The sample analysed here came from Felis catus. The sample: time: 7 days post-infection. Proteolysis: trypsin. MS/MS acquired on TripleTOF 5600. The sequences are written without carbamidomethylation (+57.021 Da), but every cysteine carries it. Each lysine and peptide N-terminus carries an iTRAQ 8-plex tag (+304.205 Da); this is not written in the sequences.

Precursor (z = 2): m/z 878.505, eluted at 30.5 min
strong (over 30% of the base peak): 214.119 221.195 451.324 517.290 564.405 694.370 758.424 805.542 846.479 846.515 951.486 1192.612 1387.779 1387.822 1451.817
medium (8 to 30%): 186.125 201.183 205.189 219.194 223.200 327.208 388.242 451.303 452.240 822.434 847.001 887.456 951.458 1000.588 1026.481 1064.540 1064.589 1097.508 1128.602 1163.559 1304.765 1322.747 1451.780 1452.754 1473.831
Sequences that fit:
- M[Oxidation]EIQEIQLK - 0.50
- M[Oxidation]ELQEIQLK - 0.50
Assignments under the best match: 451.324: y1; 564.405: y2; 805.542: y4; 1304.765: y8; 452.240: b1; 694.370: b3; 822.434: b4; 951.486: b5; 1064.540: b6; 1192.612: b7; 517.290: b2-CH4SO